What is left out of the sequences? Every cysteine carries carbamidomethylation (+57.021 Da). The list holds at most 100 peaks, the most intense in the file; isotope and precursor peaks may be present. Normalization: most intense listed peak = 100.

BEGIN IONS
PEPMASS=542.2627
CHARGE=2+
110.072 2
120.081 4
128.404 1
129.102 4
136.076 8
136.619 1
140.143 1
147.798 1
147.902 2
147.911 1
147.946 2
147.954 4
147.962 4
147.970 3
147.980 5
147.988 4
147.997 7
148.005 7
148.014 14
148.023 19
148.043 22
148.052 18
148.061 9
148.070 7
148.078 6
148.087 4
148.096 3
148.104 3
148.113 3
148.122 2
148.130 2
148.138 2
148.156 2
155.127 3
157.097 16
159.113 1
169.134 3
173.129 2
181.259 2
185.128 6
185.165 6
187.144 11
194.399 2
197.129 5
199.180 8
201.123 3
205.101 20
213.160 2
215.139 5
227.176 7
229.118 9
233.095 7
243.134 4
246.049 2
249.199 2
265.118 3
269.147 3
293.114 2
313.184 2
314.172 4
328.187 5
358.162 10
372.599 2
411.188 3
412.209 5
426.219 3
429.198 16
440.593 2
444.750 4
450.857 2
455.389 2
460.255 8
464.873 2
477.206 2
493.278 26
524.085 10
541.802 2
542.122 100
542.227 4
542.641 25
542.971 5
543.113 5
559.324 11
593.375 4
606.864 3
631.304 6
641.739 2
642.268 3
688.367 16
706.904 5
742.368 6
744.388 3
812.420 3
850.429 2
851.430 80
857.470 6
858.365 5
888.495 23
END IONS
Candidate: TMYEVFQR(+10.01)
Confidence: 99%
Runners-up: none in contention
Modifications: a heavy SILAC label on R8
Monoisotopic mass: 1082.5094 Da
Error: +1.3 ppm
Share of listed intensity explained: 22%
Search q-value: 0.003
Protein: Long-chain-fatty-acid--CoA ligase 5 (ACSL5, Q9ULC5)
Taxon: Homo sapiens
Stretches of unproven order: T1-M2
Peaks accounted for:
mz,ion
185.128,y1 +R(+10.01)
313.184,y2 +Q
460.255,y3 +F
559.324,y4 +V
688.367,y5 +E
851.430,y6 +Y
426.219,y6^2
233.095,b2 +TM
205.101,a2
120.081,Imm-F
136.076,Imm-Y

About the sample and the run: Organism: Homo sapiens. Protein cleavage by trypsin. Recorded on Orbitrap Fusion Lumos. Processing: isotope clusters collapsed and converted to charge 1; other peaks left as measured.